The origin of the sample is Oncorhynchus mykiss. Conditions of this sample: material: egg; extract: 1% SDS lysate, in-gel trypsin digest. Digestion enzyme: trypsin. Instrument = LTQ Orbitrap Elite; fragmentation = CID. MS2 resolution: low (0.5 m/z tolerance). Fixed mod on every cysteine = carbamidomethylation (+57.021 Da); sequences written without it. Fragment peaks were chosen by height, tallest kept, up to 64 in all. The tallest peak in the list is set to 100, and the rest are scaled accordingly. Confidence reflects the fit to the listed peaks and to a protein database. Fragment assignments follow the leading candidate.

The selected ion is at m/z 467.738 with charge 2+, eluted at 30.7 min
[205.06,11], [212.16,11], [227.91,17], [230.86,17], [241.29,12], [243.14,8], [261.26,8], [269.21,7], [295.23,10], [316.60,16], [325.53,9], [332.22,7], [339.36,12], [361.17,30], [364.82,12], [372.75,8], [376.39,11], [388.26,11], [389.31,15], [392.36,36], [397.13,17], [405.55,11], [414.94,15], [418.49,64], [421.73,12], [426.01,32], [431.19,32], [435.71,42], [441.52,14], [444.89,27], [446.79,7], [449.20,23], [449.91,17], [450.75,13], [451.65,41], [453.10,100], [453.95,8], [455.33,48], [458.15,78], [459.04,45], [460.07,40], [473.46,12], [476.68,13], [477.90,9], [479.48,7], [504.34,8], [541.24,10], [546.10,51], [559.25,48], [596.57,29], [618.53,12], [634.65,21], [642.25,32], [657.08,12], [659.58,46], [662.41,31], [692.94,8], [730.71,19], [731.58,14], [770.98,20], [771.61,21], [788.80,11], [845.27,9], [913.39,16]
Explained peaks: 261.26 (y_2), 376.39 (y_3), 546.10 (y_5), 659.58 (y_6), 205.06 (b_2), 389.31 (b_4), 559.25 (b_6), 243.14 (y_2-H2O), 541.24 (b_6-H2O)
Possible identities:
1. GM[+15.9949]ALAVDNK, probability 99%
Modified residues: oxidation on M2
Share of listed intensity explained: 15%
Neutral mass: 933.461 Da
Residues the ladder does not order: G1-M2, A5-V6, N8-K9